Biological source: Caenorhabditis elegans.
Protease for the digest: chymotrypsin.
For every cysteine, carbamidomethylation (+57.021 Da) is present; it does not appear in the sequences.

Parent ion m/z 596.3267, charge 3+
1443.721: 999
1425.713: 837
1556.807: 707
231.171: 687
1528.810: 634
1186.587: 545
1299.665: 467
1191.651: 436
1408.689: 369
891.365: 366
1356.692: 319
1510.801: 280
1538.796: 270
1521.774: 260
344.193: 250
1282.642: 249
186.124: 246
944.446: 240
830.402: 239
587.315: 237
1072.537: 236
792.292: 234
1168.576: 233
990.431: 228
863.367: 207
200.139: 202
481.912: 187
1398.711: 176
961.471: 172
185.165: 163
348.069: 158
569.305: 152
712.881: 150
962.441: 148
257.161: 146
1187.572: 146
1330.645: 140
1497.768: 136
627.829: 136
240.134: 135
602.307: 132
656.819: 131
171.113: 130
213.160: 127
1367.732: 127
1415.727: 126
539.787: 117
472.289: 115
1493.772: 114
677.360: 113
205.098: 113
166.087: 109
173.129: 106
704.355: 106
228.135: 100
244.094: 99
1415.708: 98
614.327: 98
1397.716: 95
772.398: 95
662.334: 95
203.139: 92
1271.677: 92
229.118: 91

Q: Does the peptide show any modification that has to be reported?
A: No, none.

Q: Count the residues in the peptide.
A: It contains 18 residues.

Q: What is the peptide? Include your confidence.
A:
1. AGKSKDGGENKNLGSIVL [99%]

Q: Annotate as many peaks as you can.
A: 1443.721: b15 | 1425.713: b15-H2O | 1556.807: b16 | 231.171: y2 | 1528.810: a16 | 1186.587: b12 | 1299.665: b13 | 1356.692: b14 | 1538.796: b16-H2O | 344.193: b4 | 1282.642: b13-NH3 | 186.124: internal GK | 944.446: b10 | 830.402: b9 | 587.315: b6 | 1072.537: b11 | 1168.576: b12-H2O | 569.305: b6-H2O | 257.161: b3 | 240.134: b3-NH3 | 171.113: internal LG | 213.160: y2-H2O | 1415.727: a15 | 472.289: b5 | 228.135: b5-NH3 2+ | 244.094: internal EN | 1271.677: a13